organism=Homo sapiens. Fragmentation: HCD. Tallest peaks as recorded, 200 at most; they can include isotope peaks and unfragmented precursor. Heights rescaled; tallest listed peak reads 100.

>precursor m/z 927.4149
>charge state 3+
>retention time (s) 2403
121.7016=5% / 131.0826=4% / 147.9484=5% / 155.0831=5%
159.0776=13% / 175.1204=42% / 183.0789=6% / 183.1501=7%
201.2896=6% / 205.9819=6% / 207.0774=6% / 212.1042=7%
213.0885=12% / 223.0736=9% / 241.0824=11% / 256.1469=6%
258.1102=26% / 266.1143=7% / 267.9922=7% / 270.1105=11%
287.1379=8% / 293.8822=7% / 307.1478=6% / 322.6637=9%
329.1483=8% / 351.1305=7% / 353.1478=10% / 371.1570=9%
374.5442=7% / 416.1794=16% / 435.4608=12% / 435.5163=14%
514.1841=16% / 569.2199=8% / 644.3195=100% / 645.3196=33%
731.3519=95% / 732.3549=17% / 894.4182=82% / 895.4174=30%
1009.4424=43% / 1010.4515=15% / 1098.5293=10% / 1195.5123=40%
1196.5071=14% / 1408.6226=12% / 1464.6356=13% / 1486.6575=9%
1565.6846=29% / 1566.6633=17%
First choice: SAQESTPIMNGVTGPDGEDYSPWADR
P(correct): 0.90
Other candidates: none found
Elemental formula: C117H174N32O45S
Share of listed intensity explained: 72%
Bonds covered: 9 of 25
From protein: BAR/IMD domain-containing adapter protein 2 (BAIAP2, Q9UQB8)
Location: 291-316
Protein's organism: Homo sapiens
Neutral mass: 2779.223 Da
Matched peaks: y1 (175.1204), y5 (644.3195), y5^2+ (322.6637), y6 (731.3519), y7 (894.4182), y8 (1009.4424), y10 (1195.5123), b2 (159.0776), b3 (287.1379), b4 (416.1794), b3-17 (270.1105), a2 (131.0826), int(GP) (155.0831), int(PD) (213.0885), int(QE) (258.1102), int(AQE) (329.1483), int(TGPD) (371.1570), int(PDGED) (514.1841), y5 iso1 (645.3196), y6 iso1 (732.3549), y7 iso1 (895.4174), y8 iso1 (1010.4515), y10 iso1 (1196.5071)